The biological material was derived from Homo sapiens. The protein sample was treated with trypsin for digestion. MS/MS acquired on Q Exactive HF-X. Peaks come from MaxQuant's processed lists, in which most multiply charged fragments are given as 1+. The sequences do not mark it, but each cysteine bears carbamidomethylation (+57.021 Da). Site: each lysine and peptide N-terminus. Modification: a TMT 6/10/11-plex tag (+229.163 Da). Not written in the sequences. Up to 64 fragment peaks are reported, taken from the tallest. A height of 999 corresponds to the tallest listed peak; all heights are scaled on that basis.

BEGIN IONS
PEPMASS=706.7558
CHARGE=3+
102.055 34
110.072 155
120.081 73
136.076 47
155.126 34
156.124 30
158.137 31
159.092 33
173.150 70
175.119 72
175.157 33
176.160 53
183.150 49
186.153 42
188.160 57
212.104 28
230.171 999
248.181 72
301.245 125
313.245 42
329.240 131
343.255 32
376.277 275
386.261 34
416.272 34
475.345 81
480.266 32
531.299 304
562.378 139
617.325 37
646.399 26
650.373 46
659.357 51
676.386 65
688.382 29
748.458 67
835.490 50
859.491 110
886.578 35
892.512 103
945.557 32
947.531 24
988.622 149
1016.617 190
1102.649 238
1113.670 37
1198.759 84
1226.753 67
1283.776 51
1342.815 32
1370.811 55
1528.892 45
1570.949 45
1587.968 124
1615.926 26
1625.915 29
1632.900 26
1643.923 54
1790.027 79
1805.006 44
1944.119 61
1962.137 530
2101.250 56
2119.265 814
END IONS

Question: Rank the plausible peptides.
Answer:
#1 VSDQKPLGSWSVK (near certain)

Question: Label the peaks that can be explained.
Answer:
- cleaved tag, 230.171
- b3, 531.299
- y1, 376.277
- y8, 1102.649
- b5, 1016.617
- a5, 988.622
- y3, 562.378
- b1, 329.240
- a1, 301.245
- y10, 1587.968
- y6, 892.512
- a7, 1198.759
- y2, 475.345
- y12, 1790.027
- y4, 748.458
- b7, 1226.753
- b9, 1370.811
- b11, 1643.923
- b8, 1283.776
- b4, 659.357
- y5, 835.490
- y10-17, 1570.949
- b6, 1113.670
- b2, 416.272
- imm. W, 159.092
- a9, 1342.815
- b11-18, 1625.915
- int. SDQK, 688.382
- a11, 1615.926

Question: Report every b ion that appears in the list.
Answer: b1, b2, b3, b4, b5, b6, b7, b8, b9 and b11.

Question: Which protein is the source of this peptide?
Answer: Nucleolar protein 11 (NOL11, Q9H8H0), residues 48 to 60.

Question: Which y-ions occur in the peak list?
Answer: y1, y2, y3, y4, y5, y6, y8, y10 and y12.

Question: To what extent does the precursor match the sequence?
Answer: The computed m/z is 706.7557; the error is therefore +0.1 ppm.